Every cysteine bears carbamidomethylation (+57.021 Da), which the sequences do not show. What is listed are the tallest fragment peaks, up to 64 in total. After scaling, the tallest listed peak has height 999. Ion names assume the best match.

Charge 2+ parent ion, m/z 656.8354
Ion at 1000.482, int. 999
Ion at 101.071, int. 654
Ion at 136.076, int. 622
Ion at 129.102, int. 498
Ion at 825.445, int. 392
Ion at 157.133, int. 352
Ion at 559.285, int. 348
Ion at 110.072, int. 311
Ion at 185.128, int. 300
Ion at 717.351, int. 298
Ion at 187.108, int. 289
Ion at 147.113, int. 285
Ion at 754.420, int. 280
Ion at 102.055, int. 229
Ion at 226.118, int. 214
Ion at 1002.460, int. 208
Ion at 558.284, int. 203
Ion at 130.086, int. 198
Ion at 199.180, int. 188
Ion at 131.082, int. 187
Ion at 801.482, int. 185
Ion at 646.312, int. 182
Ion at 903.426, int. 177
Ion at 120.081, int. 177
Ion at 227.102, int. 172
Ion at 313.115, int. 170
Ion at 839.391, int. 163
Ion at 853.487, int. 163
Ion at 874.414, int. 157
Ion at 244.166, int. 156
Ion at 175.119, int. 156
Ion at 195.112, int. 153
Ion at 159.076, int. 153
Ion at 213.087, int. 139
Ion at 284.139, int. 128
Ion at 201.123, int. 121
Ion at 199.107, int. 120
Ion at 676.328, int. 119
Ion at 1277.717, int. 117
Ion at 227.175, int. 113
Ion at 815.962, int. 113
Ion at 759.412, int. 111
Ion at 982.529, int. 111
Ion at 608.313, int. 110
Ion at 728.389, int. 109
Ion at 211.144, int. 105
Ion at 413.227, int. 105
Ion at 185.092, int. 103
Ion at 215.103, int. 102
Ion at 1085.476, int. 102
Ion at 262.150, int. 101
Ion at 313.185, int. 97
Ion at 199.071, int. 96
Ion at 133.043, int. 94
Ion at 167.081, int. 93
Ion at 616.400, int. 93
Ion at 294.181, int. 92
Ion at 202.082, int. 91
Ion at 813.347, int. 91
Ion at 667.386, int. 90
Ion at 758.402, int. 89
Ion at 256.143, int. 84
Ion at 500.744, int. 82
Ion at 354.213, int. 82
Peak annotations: 101.071 = Q immonium | 102.055 = E immonium | 157.133 = a2 | 175.119 = y1 | 185.128 = b2 | 262.150 = y2 | 313.185 = b3 | 500.744 = y9²⁺ | 559.285 = y5 | 646.312 = y6 | 717.351 = y7 | 903.426 = y8 | 1000.482 = y9
Best candidate: ALQPWASPAESR - 0.99
Modifications: none
Chemical formula: C58H89N17O18
Calculated monoisotopic mass: 1311.6571 Da
Error: -0.7 ppm
Intensity explained: 32%
Backbone bonds with an ion: 8 of 11
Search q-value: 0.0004
Source protein: Myosin phosphatase Rho-interacting protein (Mprip, Q5SWZ5)
Measured neutral mass: 1311.656 Da
Order not fixed by the main ion series: A1-L2, P8-E10
Apparently also in the isolation window: SALDKTEELEVSNGHLVK, charge 3, m/z 657.01; its peaks: 147.113 = y1 | 159.076 = b2 | 667.386 = y6 | 754.420 = y7 | 853.487 = y8 | 874.414 = b8 | 982.529 = y9

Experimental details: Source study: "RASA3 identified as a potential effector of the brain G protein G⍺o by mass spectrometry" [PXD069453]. Sample source (organism): Mus musculus. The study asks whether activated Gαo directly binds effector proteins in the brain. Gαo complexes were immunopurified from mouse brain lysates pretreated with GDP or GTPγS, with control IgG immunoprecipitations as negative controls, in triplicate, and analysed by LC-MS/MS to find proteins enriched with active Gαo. Recorded for this sample: material: whole brain lysate immunoprecipitate; treatment: anti-Gαo IP, GDP; dose: 100 µM nucleotide; extract: gel plug in-gel tryptic digest. Proteins were cut into peptides with trypsin. Spectra were acquired on Q Exactive Plus.